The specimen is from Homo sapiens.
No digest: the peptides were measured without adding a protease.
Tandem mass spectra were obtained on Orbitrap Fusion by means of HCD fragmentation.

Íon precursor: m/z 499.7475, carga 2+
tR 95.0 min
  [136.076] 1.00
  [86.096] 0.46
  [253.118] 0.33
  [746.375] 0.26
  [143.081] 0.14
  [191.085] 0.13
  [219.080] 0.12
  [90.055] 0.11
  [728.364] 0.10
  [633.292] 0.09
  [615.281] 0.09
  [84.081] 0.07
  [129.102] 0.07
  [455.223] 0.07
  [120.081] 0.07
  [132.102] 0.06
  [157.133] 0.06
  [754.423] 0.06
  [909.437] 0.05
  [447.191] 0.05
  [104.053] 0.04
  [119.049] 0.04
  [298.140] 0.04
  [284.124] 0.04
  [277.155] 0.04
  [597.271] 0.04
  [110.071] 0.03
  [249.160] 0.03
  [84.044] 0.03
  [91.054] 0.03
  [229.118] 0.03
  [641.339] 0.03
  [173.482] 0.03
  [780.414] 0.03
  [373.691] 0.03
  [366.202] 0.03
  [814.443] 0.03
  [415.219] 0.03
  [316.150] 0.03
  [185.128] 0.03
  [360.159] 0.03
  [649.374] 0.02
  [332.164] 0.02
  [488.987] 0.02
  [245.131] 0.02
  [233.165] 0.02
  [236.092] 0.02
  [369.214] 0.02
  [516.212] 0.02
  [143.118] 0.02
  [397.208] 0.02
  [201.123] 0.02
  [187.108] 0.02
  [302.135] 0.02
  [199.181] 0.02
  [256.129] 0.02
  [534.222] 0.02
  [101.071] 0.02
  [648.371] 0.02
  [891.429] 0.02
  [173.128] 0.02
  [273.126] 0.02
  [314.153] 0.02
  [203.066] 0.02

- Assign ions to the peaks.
  86.096 Imm-L/I, 90.055 y1, 104.053 Imm-M, 136.076 Imm-Y, 187.108 SV internal, 191.085 a2, 201.123 LD-28 internal, 203.066 DS internal, 219.080 b2, 229.118 LD internal, 245.131 ML internal, 249.160 LY-28 internal, 253.118 y2, 277.155 LY internal, 284.124 DSV-18 internal, 298.140 LDS-18 internal, 302.135 DSV internal, 314.153 b3-18, 316.150 LDS internal, 332.164 b3, 360.159 MLD internal, 366.202 y3, 415.219 LDSV internal, 447.191 b4, 516.212 b5-18, 534.222 b5, 615.281 b6-18, 633.292 b6, 728.364 b7-18, 746.375 b7, 780.414 y7, 891.429 b8-18, 909.437 b8

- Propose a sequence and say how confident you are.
    SMLDSVLYA | 99%

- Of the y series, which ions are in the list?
  y1, y2, y3 and y7.

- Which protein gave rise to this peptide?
  Protein arginine N-methyltransferase 3 (PRMT3, O60678), residues 339 to 347.

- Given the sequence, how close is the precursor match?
  m/z (calc) = 499.7468; error = +1.4 ppm.